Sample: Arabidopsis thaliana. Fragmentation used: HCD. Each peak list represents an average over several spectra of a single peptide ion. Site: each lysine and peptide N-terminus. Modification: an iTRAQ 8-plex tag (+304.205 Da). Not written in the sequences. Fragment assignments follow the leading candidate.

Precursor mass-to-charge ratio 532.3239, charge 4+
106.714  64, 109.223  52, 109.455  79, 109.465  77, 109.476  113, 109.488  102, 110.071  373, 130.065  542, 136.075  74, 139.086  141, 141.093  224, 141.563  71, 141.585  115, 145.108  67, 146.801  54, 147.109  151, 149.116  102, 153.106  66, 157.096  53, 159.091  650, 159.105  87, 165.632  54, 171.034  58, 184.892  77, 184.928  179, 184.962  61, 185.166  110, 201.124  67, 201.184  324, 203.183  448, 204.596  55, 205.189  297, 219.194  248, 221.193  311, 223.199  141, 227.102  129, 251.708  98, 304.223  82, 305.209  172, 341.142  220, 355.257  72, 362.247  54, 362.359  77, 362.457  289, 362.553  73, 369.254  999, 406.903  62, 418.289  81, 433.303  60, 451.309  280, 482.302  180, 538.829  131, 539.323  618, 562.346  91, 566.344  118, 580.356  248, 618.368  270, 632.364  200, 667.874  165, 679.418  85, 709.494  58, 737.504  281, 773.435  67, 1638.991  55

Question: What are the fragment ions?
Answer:
y1 +K 451.31
y2 +E 580.36
y3 +V 679.42
b1 +K 737.50
b1^2+ 369.25
b3^2+ +PE 482.30
b4^2+ +N 539.32
b5^2+ +W 632.36
b6^2+ +A 667.87
y1-18 433.30
y2-18 562.35
a1 709.49
PEN internal 341.14
imm(W) 159.09
tag ion 305.21

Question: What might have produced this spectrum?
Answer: KPENWALVEK
Conf.: 0.99

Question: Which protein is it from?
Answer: Adenosine kinase 1 (ADK1, Q9SF85), residues 151 to 160; it is shared, with other genes numbering 1.